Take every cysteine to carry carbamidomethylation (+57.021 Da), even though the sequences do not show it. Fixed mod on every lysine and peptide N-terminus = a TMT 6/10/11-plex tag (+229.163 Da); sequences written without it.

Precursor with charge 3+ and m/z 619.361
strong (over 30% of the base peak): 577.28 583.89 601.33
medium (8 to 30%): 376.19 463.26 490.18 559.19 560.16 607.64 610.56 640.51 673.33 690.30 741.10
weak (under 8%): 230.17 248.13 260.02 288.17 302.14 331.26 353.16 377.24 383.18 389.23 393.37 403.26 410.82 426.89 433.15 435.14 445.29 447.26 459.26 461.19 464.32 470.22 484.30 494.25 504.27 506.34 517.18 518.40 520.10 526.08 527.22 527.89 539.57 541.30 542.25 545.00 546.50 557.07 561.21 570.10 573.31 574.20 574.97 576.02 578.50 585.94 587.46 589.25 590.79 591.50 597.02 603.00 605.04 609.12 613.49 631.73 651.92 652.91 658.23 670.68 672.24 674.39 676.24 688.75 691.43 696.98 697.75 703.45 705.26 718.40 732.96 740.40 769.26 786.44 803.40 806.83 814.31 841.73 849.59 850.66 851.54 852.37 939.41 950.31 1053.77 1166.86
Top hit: ALYQFSNLLNSK
Posterior probability: 0.98
Modified residues: only the fixed ones | Calculated monoisotopic mass: 1855.0609 Da | Matched intensity: 48% | Bonds covered: 6 of 11 | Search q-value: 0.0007 | Protein match: Plexin-B2 (PLXNB2, O15031) | Organism: Homo sapiens
Assignments: 376.19 -> y1; 377.24 -> y1 isotope; 445.29 -> y2-H2O; 463.26 -> y2; 464.32 -> y2 isotope; 470.22 -> b6++; 527.22 -> b7++; 559.19 -> b3-H2O or y3-H2O; 560.16 -> y3-NH3; 561.21 -> y3-NH3 isotope; 577.28 -> y3 or b3; 583.89 -> b8++; 640.51 -> y9++ or b9++; 673.33 -> y4-NH3; 674.39 -> y4-NH3 isotope; 690.30 -> y4; 691.43 -> y4 isotope; 705.26 -> b4; 741.10 -> b11++; 939.41 -> b6

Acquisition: The sample is from Homo sapiens. Conditions of this sample: material: cells (streptavidin-enriched proximity-labeled proteins); genotype: doxycycline-inducible AT1R-APEX overexpression; extract: biotin-streptavidin enrichment; method: TMT multiplexed labeling, Orbitrap. Protein digestion was performed with trypsin. Fragmentation was done with CID. Low-resolution MS/MS; allow 0.5 m/z on fragment masses.